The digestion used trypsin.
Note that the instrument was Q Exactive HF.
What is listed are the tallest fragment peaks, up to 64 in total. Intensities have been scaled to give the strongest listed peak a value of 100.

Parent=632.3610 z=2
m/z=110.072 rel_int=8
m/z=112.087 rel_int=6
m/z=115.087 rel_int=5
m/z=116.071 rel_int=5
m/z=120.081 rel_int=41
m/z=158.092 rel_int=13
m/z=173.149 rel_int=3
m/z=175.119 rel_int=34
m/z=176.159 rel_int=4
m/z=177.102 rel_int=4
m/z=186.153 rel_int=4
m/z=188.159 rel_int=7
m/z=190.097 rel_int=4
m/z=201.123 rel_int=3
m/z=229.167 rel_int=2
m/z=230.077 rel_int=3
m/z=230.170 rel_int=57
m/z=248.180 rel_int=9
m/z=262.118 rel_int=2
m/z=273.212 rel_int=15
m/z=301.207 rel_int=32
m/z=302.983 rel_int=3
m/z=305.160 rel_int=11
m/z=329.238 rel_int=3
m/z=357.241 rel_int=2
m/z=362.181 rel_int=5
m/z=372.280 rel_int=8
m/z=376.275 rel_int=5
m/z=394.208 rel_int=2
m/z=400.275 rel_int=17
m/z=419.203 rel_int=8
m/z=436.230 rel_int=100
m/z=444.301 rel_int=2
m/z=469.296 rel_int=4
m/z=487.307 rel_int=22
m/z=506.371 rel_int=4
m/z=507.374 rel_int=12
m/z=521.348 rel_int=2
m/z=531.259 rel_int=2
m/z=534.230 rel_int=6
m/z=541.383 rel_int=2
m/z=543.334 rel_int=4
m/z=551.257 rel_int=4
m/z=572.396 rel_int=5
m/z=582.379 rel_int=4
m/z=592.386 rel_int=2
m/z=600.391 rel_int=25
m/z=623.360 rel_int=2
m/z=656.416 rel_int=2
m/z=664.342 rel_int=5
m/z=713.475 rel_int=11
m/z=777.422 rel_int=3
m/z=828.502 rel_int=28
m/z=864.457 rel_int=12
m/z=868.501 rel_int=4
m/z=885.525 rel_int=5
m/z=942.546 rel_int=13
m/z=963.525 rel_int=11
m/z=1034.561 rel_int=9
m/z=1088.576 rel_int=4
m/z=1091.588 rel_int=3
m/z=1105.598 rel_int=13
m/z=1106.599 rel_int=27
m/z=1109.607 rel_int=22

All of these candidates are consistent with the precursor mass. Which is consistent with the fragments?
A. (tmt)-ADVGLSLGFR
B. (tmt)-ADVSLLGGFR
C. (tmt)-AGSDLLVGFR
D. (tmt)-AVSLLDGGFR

Candidate D. The matched b and y ions number 5 for A, 7 for B, 5 for C and 15 for D.

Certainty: 0.99
Ion assignments:
y1: 175.12
y4: 436.23
y5: 551.26
y6: 664.34
y7: 777.42
y8: 864.46
y9: 963.53
b1: 301.21
b2: 400.28
b3: 487.31
b4: 600.39
b5: 713.48
b6: 828.50
b7: 885.53
b8: 942.55
y1-NH3: 158.09
y2-NH3: 305.16
y3-NH3: 362.18
y4-NH3: 419.20
y5-NH3: 534.23
b3-H2O: 469.30
b4-H2O: 582.38
a1: 273.21
a2: 372.28
a4: 572.40
prec-H2O++: 623.36
internal-SL: 201.12
internal-DGG: 230.08
internal-GGF: 262.12
imm R-NH3: 112.09
imm F: 120.08
tag ion: 230.17